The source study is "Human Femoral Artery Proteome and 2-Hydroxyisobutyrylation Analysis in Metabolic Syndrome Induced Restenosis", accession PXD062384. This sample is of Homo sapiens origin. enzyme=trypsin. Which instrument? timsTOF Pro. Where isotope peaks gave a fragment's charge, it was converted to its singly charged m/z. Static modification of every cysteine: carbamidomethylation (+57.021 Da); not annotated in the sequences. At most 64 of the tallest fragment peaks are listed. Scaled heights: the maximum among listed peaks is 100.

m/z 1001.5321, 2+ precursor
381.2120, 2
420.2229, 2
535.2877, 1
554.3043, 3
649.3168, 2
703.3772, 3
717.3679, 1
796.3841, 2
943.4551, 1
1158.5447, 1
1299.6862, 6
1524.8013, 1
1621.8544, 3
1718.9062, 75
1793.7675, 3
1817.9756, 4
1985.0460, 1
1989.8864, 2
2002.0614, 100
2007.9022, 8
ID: SPVPPGPAPPLQFYPQGPR [0.90]
PTMs: none | Precursor mass error: +1.2 ppm | Share of listed intensity explained: 91% | Bonds covered: 8 of 18 | Protein match: Amine oxidase [copper-containing] 3 (AOC3, Q16853) | Organism: Homo sapiens | Observed mass: 2001.050 Da | Order not fixed by the main ion series: S1-P2, P7-A8, P9-F13, P15-R19
Assignments: y_5 = 554.3043, y_6 = 717.3679, y_11 = 1299.6862, y_14 = 1524.8013, y_15 = 1621.8544, y_16 = 1718.9062, y_17 = 1817.9756, b_4 = 381.2120, b_6 = 535.2877, b_8 = 703.3772, parent = 2002.0614, internal PPGPA = 420.2229